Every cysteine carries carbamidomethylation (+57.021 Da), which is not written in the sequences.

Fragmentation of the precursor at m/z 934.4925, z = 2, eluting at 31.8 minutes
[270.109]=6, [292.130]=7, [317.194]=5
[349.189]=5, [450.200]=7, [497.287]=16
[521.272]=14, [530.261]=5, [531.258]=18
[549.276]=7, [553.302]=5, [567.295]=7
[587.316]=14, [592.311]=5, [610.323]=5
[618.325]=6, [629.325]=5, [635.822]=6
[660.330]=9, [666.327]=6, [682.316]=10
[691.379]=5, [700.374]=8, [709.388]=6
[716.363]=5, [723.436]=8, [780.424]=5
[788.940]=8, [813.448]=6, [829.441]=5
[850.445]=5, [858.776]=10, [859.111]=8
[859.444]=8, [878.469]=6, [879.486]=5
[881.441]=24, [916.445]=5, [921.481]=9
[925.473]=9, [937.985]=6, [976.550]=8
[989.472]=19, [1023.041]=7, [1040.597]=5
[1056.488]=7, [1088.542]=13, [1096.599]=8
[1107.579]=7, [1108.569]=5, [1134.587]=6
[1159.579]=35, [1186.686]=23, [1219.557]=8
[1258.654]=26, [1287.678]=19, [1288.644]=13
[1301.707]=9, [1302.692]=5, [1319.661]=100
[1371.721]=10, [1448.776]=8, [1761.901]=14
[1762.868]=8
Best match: GVGPDALVAVCLEPSVER [0.90]
Modified residues: only the fixed ones
Calculated mass: 1866.9509 Da
Explained intensity: 26%
Cleavages seen: 8 of 17
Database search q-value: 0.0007
Order not fixed by the main ion series: G1-A6, P14-R18
Labelled peaks: y5+ 587.316 | y6+ 716.363 | y7+ 829.441 | y8+ 989.472 | y9+ 1088.542 | y10+ 1159.579 | y11+ 1258.654 | y12+ 1371.721 | b7+ 610.323 | b8+ 709.388 | b9+ 780.424 | b10+ 879.486 | b7-H2O+ 592.311 | b8-H2O+ 691.379 | b12-H2O+ 1134.587 | precursor-H2O++ 925.473 | int. GPD 270.109

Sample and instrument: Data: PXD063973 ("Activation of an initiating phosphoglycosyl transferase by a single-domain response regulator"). Species of origin: Myxococcus xanthus DK 1622. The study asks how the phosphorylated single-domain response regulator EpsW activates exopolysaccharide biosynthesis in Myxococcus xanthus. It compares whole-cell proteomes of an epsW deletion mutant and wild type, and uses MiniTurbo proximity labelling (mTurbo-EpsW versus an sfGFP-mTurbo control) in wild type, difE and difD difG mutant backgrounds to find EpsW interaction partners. Recorded for this sample: strain: DK1622 background; material: cells. Digestion protease: trypsin. Fragmentation was carried out by HCD, with Orbitrap Exploris 480 as the instrument.